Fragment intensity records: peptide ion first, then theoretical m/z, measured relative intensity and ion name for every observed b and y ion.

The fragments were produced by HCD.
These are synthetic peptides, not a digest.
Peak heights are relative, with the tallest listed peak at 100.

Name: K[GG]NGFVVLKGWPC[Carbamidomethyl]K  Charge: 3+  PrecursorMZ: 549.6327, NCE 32
147.113 28 y1
307.143 19 y2
357.188 10 b2
388.200 17 y6^2
404.196 100 y3
444.742 13 y7^2
494.276 11 y8^2
543.810 10 y9^2
561.278 13 b4
590.276 15 y4
617.344 8 y10^2
645.855 39 y11^2
647.297 75 y5
660.346 25 b5
702.876 35 y12^2
759.415 27 b6
775.392 55 y6
872.499 10 b7
888.476 38 y7
987.544 18 y8
1086.613 9 y9

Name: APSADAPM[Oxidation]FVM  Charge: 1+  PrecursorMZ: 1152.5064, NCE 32
169.097 13 b2
249.127 7 y2
256.129 15 b3
396.195 11 y3
442.193 49 b5
513.230 44 b6
640.283 100 y5
711.320 9 y6
757.319 8 b8
904.387 14 b9
1003.455 8 b10

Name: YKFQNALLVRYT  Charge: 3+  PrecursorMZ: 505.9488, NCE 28
120.066 2 y1
269.653 2 y4^2
283.129 2 y2
292.166 4 b2
326.195 10 y5^2
341.171 6 b5^2
376.690 17 b6^2
382.737 2 y6^2
433.232 3 b7^2
439.230 14 y3
538.298 64 y4
539.306 14 y9^2
567.293 2 b4
651.382 100 y5
676.888 3 y11^2
681.336 5 b5
752.373 21 b6
764.466 28 y6
835.504 2 y7
865.457 8 b7

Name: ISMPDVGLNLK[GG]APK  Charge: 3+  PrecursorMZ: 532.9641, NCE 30
147.113 9 y1
201.123 25 b2
244.166 29 y2
315.203 21 y3
449.279 2 y7^2
527.324 5 y9^2
544.244 4 b5
557.341 26 y4
633.364 100 y11^2
670.425 13 y5
698.884 21 y12^2
700.333 4 b7
784.468 29 y6
897.552 6 y7
954.573 30 y8
1053.641 9 y9
1168.668 5 y10
1265.721 6 y11